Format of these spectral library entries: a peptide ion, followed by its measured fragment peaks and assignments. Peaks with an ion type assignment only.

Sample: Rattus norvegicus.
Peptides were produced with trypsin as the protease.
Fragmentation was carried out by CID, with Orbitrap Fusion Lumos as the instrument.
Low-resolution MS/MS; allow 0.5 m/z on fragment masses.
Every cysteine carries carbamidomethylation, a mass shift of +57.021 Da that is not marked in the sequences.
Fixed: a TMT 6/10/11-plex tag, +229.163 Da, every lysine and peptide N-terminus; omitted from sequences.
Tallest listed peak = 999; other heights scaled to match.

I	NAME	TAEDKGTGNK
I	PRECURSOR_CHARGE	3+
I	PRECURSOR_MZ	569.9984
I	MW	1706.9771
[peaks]
| 331.24 | 56 | "b_1"
| 376.26 | 84 | "y_1"
| 502.37 | 101 | "b_5^2"
| 531.83 | 999 | "y_6^2"
| 547.27 | 93 | "y_3"
| 564.19 | 798 | "precursor-H2O^3"
| 589.45 | 169 | "y_7^2"
| 646.27 | 498 | "b_4"
| 647.21 | 187 | "b_4+i"
| 654.07 | 81 | "y_8^2"
| 667.09 | 106 | "b_9^2"
| 689.45 | 157 | "y_9^2"
| 705.40 | 76 | "y_5"
Posterior probability: 0.99